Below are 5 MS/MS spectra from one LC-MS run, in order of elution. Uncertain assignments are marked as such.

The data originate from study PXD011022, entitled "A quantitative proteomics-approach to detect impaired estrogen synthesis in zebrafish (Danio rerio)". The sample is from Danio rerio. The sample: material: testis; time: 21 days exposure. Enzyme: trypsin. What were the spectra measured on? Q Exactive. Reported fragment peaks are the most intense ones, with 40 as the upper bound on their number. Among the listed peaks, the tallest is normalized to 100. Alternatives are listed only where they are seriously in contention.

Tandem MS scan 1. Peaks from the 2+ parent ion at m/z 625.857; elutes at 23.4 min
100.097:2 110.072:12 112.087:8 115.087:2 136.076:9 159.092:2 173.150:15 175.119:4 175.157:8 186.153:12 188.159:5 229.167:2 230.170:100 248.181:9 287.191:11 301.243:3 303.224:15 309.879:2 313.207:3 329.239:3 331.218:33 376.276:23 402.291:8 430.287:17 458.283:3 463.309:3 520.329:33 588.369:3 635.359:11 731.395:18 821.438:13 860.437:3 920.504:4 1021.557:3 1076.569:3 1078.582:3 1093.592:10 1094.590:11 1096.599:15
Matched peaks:
159.092 → imm. W
230.170 → cleaved tag
303.224 → a1+
331.218 → b1+
376.276 → y1+
402.291 → a2+
430.287 → b2+
463.309 → y2+
520.329 → y3+
588.369 → a3+
635.359 → y4+
731.395 → b4+
821.438 → y5+
920.504 → y6+
Matches:
  [TMT6plex]-TVWDGSK[TMT6plex] - almost certain
Formula: C51[13C]8H93N11[15N]2O16
Backbone bonds with an ion: 6 of 6
Taxon: Danio rerio

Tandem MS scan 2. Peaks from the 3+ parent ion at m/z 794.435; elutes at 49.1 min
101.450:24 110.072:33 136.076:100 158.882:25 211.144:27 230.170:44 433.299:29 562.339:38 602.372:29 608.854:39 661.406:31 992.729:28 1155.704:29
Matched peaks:
230.170 → cleaved tag
433.299 → y2+
562.339 → y3+
608.854 → b7++
661.406 → y4+
Matches:
  [TMT6plex]-IK[TMT6plex]ESENGMMLEVEGK[TMT6plex] - highly likely
Formula: C94[13C]12H180N21[15N]3O32S2
Backbone bonds with an ion: 4 of 14
Taxon: Danio rerio

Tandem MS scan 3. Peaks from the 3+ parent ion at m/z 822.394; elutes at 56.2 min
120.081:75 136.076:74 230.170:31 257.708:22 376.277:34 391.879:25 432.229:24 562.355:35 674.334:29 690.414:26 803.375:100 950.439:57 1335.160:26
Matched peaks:
120.081 → imm. F
136.076 → imm. Y
230.170 → cleaved tag
376.277 → y1+
432.229 → b2+
562.355 → y2+
674.334 → b4+
690.414 → y3+
803.375 → b5+
950.439 → b6+
Matches:
  [TMT6plex]-SDNQEFYQDSFGQQWK[TMT6plex] - highly likely
Formula: C105[13C]8H159N25[15N]2O35
Backbone bonds with an ion: 7 of 15
Taxon: Danio rerio

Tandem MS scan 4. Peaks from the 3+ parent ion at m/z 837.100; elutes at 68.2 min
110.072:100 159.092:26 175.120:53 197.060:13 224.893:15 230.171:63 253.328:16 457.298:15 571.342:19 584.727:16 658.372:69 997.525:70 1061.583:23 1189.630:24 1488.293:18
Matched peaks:
110.072 → imm. H
159.092 → imm. W
175.120 → y1+
230.171 → cleaved tag
457.298 → b2+
571.342 → b3+
658.372 → b4+
997.525 → b7+
1061.583 → y9+
1189.630 → y10+
Matches:
  [TMT6plex]-INNSPQNWHQLENIGNFVR - highly likely
Formula: C108[13C]4H170N33[15N]O32
Backbone bonds with an ion: 7 of 18
Taxon: Danio rerio

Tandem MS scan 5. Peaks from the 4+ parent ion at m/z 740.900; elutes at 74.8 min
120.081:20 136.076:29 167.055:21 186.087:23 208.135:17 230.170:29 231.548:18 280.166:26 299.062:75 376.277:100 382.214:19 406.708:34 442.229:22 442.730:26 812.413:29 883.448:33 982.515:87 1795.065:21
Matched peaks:
120.081 → imm. F
136.076 → imm. Y
186.087 → int GQ
230.170 → cleaved tag
376.277 → y1+
406.708 → b5++
442.229 → b6++
812.413 → b5+
883.448 → b6+
982.515 → b7+
Matches:
  [TMT6plex]-THTQDAVPLSLGQEFGGYVQQVK[TMT6plex] - about even